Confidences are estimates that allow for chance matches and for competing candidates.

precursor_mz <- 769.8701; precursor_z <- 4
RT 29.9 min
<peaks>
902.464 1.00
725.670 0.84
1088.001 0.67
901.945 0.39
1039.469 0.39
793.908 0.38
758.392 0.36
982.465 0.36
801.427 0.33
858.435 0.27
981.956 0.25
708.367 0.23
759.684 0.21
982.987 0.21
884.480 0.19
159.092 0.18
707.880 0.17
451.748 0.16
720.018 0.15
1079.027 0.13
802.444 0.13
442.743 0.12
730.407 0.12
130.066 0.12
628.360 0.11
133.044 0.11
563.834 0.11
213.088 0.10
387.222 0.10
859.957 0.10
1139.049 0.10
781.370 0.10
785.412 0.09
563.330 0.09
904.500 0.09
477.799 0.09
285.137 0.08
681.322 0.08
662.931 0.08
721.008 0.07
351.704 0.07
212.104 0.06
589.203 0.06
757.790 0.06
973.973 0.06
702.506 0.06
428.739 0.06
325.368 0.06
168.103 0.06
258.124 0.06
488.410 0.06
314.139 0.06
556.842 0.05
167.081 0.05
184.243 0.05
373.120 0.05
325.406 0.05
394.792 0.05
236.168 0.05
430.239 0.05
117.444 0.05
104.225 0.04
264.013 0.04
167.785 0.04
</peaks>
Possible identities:
* KKGETWATPN(+0.98)C(+57.02)SEATC(+57.02)EGNNVISLRPR 90%
PTMs: deamidation on N10, carbamidomethylation on C11 and carbamidomethylation on C16
Formula: C127H206N40O45S2
Theoretical neutral mass: 3075.4502 Da
Matched intensity: 65%
From protein: Mucin-5AC (MUC5AC, P98088)
Position in protein: 4860-4886
Stretches of unproven order: K1-A7, T15-E17, G18-N19, N20-R27
Assigned peaks:
902.464: b8
725.670: y19+++
1088.001: y19++
901.945: y16++
1039.469: y18++
793.908: y14++
758.392: y13++
982.465: y17++ isotope
801.427: b7
858.435: y15++
981.956: y17++
884.480: b8-H2O
159.092: immonium W
451.748: b8++
442.743: b8-H2O++
133.044: immonium C(cam)
563.834: y10++ isotope
213.088: int(PN(+0.98))
563.330: y10++
477.799: y8++
681.322: b12++
258.124: int(WA)
373.120: int(PN(+0.98)C(+57.02))

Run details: Species: Homo sapiens. Digestion of the proteins employed trypsin. MS/MS fragmentation: HCD.